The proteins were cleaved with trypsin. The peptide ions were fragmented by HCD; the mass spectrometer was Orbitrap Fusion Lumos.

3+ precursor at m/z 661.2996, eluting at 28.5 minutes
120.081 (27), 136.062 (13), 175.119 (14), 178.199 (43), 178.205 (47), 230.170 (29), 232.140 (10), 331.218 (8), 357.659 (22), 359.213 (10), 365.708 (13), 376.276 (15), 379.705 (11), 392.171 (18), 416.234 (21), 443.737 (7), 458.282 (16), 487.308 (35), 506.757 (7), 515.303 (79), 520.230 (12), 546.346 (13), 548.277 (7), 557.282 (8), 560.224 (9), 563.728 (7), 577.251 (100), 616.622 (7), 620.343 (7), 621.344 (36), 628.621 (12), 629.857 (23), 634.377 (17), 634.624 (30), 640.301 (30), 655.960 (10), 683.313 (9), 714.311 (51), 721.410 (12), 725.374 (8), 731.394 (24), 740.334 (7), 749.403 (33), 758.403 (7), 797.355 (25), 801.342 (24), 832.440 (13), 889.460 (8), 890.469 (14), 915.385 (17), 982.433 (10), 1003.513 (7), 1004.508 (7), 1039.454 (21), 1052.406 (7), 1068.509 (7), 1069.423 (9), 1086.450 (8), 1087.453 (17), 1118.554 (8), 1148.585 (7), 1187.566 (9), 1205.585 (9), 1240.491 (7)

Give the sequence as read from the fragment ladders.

Precursor m/z 661.2996, charge 3+, neutral mass 1980.877 Da.

y series | from C-terminus | start H2O + H+ (19.018):
y1 175.119: +156.101 = R
y2 232.140: +57.021 = G
y3 392.171: +160.031 = C(+57.02)
y4 520.230: +128.059 = Q
y5 577.251: +57.021 = G
y6 714.311: +137.060 = H
y7 801.342: +87.031 = S
y8 915.385: +114.043 = N
y10 1086.450: +171.065 = maybe G + N; order not shown
Delta mass, final y ion to intact peptide (MH+): 895.43 = residues left unassigned

From the N-terminus, the b series, with one proton (1.007) as its origin:
b1 359.213: +358.206 = E with the terminal +229.16
b2 416.234: +57.021 = G
b3 515.303: +99.069 = V
b5 749.403: +234.100 = maybe A + Y, or F + S, or H + P; order not shown

Across the two ladders, b 749.403 to the complement of y 1086.450: 147.04 = M(+15.99)

Together the steps give (+229.16)-EGV{234.100}M(+15.99){171.065}NSHGQC(+57.02)GR, with each open stretch written as its mass.

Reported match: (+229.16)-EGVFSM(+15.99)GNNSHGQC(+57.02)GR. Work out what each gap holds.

The gap of 234.100 is FS, calculated 234.100.
The gap of 171.065 is GN, calculated 171.064.
Whole peptide: calculated 1980.873 Da, measured 1980.877.

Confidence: confident
Fragment matches: y1 175.119; y2 232.140; y3 392.171; y4 520.230; y5 577.251; y6 714.311; y6²⁺ 357.659; y7 801.342; y8 915.385; y10 1086.450; b1 359.213; b2 416.234; b3 515.303; b5 749.403; y5-NH3 560.224; y10-NH3 1069.423; b5-H2O 731.394; b6-CH4SO 832.440; b7-CH4SO 889.460; a1 331.218; a3 487.308; a5 721.410; imm. F 120.081; tag ion 230.170